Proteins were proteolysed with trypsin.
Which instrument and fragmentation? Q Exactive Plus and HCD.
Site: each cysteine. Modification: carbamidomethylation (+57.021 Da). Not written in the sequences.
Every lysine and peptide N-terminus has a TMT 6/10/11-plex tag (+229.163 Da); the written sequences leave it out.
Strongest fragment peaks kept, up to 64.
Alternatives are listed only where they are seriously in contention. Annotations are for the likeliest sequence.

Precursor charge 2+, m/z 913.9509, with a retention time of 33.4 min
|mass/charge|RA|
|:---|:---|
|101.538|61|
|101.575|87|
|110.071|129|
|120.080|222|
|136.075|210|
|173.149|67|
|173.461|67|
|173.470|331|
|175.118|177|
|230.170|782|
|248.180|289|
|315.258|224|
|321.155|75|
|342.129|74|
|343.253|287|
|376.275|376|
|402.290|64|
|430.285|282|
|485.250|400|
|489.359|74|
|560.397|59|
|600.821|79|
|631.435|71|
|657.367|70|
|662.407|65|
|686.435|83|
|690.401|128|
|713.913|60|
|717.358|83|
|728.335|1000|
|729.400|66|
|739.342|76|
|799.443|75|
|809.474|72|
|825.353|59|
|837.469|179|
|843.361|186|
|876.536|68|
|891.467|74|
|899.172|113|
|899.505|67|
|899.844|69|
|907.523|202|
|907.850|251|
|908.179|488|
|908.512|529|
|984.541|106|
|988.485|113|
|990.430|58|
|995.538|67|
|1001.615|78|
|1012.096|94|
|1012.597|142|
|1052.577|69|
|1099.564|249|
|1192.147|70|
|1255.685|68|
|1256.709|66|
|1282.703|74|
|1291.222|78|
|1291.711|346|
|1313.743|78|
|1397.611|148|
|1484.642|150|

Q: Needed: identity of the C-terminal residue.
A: Arginine (R)

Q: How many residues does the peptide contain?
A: The peptide is 13 residues long.

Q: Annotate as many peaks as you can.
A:
ion	m/z
y1 +R	175.118
y3 +FY	485.250
y6 +AGD	728.335
y7 +N(deam)	843.361
y8 +F	990.430
y11 +PYF	1397.611
y12 +S	1484.642
b1 +I	343.253
b2 +S	430.285
b4 +PY	690.401
b5 +F	837.469
b6 +F	984.541
b7 +N(deam)	1099.564
y2-NH3	321.155
y7-H2O	825.353
a1	315.258
a2	402.290
a4	662.407
a5	809.474
F immonium	120.080
Y immonium	136.075
tag ion	230.170

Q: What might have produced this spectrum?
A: ISPYFFN(deam)AGDFYR
Estimated confidence: near certain, 99%
Other candidates: none

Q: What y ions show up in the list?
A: y1, y3, y6, y7, y8, y11 and y12.